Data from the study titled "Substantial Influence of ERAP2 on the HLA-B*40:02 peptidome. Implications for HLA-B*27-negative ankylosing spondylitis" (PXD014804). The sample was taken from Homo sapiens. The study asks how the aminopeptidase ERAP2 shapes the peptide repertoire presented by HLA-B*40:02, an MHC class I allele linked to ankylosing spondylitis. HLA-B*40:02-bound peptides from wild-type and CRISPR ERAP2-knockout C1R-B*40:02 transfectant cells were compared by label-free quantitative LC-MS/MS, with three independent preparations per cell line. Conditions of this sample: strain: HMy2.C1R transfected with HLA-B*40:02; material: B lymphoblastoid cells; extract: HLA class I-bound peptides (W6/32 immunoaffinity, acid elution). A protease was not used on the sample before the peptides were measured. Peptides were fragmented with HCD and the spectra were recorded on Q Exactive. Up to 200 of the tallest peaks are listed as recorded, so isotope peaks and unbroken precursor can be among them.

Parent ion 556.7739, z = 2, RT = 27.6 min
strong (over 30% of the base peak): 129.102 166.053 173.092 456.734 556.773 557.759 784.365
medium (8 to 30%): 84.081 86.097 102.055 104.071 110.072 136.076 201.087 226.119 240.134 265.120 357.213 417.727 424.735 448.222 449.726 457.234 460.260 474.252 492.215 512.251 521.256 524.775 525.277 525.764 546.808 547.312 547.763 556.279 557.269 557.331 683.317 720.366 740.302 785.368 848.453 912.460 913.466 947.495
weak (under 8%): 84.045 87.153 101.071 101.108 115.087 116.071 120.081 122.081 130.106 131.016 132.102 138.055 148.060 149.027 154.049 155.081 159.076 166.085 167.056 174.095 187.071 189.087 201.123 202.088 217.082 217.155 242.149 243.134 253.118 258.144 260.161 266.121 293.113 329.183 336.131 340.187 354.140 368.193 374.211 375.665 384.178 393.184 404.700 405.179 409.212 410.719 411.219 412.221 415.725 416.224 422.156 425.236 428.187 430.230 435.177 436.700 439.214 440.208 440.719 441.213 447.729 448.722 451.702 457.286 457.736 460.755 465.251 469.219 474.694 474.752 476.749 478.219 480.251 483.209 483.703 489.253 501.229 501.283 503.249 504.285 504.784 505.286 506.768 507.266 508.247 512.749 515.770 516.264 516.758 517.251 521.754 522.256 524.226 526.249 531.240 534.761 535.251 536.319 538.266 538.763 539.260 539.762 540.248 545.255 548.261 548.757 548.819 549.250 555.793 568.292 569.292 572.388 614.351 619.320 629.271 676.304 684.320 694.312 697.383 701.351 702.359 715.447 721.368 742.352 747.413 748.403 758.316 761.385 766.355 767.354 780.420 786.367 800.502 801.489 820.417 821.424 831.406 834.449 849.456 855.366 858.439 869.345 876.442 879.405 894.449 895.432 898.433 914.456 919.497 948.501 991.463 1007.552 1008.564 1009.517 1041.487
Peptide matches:
#1 AEKTDRFVM[+15.9949] (prob. 99%)
Modified residues: oxidation on M9; Chemical formula: C47H77N13O16S; Calculated monoisotopic mass: 1111.5332 Da; Bonds covered: 7 of 8; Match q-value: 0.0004
Ions assigned:
556.773 → precursor++
784.365 → y6
456.734 → y7++
166.053 → y1
173.092 → a2
912.460 → y7
84.081 → imm(K-NH3)
524.775 → precursor-CH4SO++
201.087 → b2
785.368 → y6 isotope
683.317 → y5
547.763 → precursor-H2O++
720.366 → y6-CH4SO
457.234 → y7++ isotope
947.495 → b8
265.120 → y2
424.735 → y7-CH4SO++
512.251 → y8-H2O++
525.277 → precursor-CH4SO++ isotope
913.466 → y7 isotope
448.222 → y7-NH3++
102.055 → imm(E)
474.252 → b8++
521.256 → y8++
548.261 → precursor-H2O++ isotope
766.355 → y6-H2O
568.292 → y4
447.729 → y7-H2O++
948.501 → b8 isotope
919.497 → a8
721.368 → y6-CH4SO isotope
430.230 → b4
619.320 → y5-CH4SO
786.367 → y6 2nd isotope
84.045 → imm(E-H2O)
684.320 → y5 isotope
512.749 → y8-H2O++ isotope
457.736 → y7++ 2nd isotope
894.449 → y7-H2O
120.081 → imm(F)
329.183 → b3
448.722 → y7-NH3++ isotope
425.236 → y7-CH4SO++ isotope
521.754 → y8++ isotope
767.354 → y6-H2O isotope
474.752 → b8++ isotope
895.432 → y7-NH3
201.123 → y2-CH4SO
174.095 → a2 isotope
545.255 → b5
266.121 → y2 isotope
202.088 → b2 isotope
831.406 → b7-NH3
522.256 → y8++ 2nd isotope
101.108 → imm(K)
167.056 → y1 isotope
412.221 → b4-H2O
569.292 → y4 isotope
489.253 → y8-CH4SO++
Probably mixed in: SEHM[+15.9949]KEPQL (2+, m/z 557.76): y1 132.102, b2 217.082, y2 260.161, b3 354.140, y3 357.213, y5 614.351, b5 629.271, b6 758.316, y6 761.385, b7 855.366